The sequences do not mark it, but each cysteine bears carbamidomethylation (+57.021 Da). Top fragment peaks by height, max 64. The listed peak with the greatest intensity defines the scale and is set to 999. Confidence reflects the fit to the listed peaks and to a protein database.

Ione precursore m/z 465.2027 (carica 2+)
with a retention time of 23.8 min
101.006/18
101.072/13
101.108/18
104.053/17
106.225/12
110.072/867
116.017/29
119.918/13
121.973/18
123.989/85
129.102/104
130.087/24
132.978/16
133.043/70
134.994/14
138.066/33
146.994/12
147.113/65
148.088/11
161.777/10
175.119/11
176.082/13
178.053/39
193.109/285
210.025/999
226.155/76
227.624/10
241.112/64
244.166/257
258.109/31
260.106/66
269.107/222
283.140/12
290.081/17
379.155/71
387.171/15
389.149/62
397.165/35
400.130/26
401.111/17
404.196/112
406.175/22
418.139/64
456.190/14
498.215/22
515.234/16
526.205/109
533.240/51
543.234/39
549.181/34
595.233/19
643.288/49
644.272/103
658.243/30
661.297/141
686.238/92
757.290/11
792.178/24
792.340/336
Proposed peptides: {"HMQECPK": "99%"}
Modifications: only the fixed ones; Theoretical neutral mass: 928.3895 Da; Mass error: +1.4 ppm; Matched intensity: 64%; Cleavages seen: 6 of 6; Residues the ladder does not order: none
What each peak is:
| m/z | ion |
|---|---|
| 101.07 | immonium Q |
| 101.11 | immonium K |
| 104.05 | immonium M |
| 110.07 | immonium H |
| 129.10 | y1-H2O |
| 130.09 | y1-NH3 |
| 133.04 | immonium C(cam) |
| 147.11 | y1 |
| 226.16 | y2-H2O |
| 241.11 | a2 |
| 244.17 | y2 |
| 258.11 | internal QE |
| 260.11 | internal MQ |
| 269.11 | b2 |
| 290.08 | internal EC |
| 379.16 | b3-H2O |
| 387.17 | y3-NH3 |
| 389.15 | internal MQE |
| 397.17 | b3 |
| 400.13 | internal QEC-H2O |
| 404.20 | y3 |
| 418.14 | internal QEC |
| 498.22 | a4 |
| 526.21 | b4 |
| 533.24 | y4 |
| 549.18 | internal MQEC |
| 643.29 | y5-H2O |
| 644.27 | y5-NH3 |
| 658.24 | a5 |
| 661.30 | y5 |
| 686.24 | b5 |
| 792.34 | y6 |

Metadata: The digest was prepared with trypsin. Recorded with HCD fragmentation (instrument: Q Exactive).